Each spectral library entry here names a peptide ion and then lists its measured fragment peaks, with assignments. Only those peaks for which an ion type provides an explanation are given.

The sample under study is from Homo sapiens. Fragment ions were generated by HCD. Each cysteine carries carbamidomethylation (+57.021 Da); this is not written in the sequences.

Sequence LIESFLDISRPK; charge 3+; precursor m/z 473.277
120.082 41 imm(F)
129.103 7 y1-H2O
147.114 3 y1
189.089 4 ES-CO internal
199.073 12 ES-H2O internal
199.182 100 a2
201.125 6 IS internal
207.114 12 SF-CO internal
215.141 8 IE-CO internal
217.083 8 ES internal
227.177 24 b2
229.120 4 LD internal
233.167 8 FL-CO internal
235.110 10 SF internal
243.136 9 IE internal
244.168 12 y2
261.161 5 FL internal
300.697 5 y5^2
330.170 5 IES internal
346.143 20 ESF-H2O internal
356.222 3 b3
358.212 3 y6^2
364.152 11 ESF internal
376.189 8 FLD internal
400.269 7 y3
414.753 8 y7^2
477.239 3 IESF internal
487.302 49 y4
531.804 18 y9^2
587.320 32 y10-H2O^2
596.326 33 y10^2
600.387 46 y5
652.868 7 y11^2
653.369 11 y11^2 iso1
697.402 5 y6-H2O
698.390 6 y6-NH3
715.414 91 y6
828.499 36 y7
975.570 11 y8
1062.601 13 y9
Chance of being right: 99%

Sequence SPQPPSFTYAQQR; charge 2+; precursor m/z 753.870
120.081 11 imm(F)
136.076 3 imm(Y)
157.098 37 a2
157.109 4 y1-H2O
158.094 4 y1-NH3
167.082 23 b2-H2O
167.118 3 PP-CO internal
175.120 48 y1
185.093 23 b2
195.114 3 PP internal
226.120 20 PQ internal
282.148 3 PPS internal
286.154 7 y2-NH3
295.142 15 b3-H2O
303.181 4 y2
313.153 14 b3
314.152 4 PSF-H2O internal
332.160 3 PSF internal
393.179 3 b4-NH3
431.239 14 y3
502.276 30 y4
597.801 23 y10^2
665.341 42 y5
766.387 62 y6
913.460 35 y7
982.480 4 y8-H2O
983.471 5 y8-NH3
1000.487 35 y8
1097.546 98 y9
1194.597 100 y10
Chance of being right: 90%

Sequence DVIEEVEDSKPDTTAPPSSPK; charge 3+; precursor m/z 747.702
102.056 22 imm(E)
129.103 63 y1-H2O
130.087 20 y1-NH3
147.114 32 y1
187.109 97 a2
201.124 15 EV-CO internal
213.088 14 PD internal
215.104 89 b2
215.140 33 IE-CO internal
216.135 17 SK internal
229.119 20 EV internal
243.135 43 IE internal
244.167 25 y2
259.094 12 EE internal
328.188 29 b3
372.179 22 IEE internal
549.279 28 y11^2
586.272 16 b5
612.339 83 y6
656.843 17 y13^2
683.376 17 y7
741.692 34 prec-H2O^3
742.024 69 prec-NH3^3
778.881 36 y15^2
819.406 34 y16-H2O^2
828.412 17 y16^2
828.918 25 y16^2 iso1
883.930 21 y17-H2O^2
892.934 31 y17^2
893.437 38 y17^2 iso1
948.447 12 y18-H2O^2
957.458 70 y18^2
1013.995 30 y19^2
1097.553 100 y11
Chance of being right: 99%

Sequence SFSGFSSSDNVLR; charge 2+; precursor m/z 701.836
120.081 59 imm(F)
145.062 3 SG internal
175.119 23 y1
185.165 6 VL-CO internal
207.113 83 a2
213.160 2 VL internal
235.108 33 b2
274.120 6 FSG-H2O internal
288.203 7 y2
292.130 9 FSG internal
304.129 6 b3-H2O
322.140 5 b3
361.151 15 b4-H2O
379.161 6 b4
501.315 22 y4
575.781 3 y11-H2O^2
616.346 9 y5
790.407 46 y7
859.434 6 y8-H2O
877.439 100 y8
1024.510 21 y9
1081.531 40 y10
1150.555 5 y11-H2O
1168.564 55 y11
Chance of being right: 99%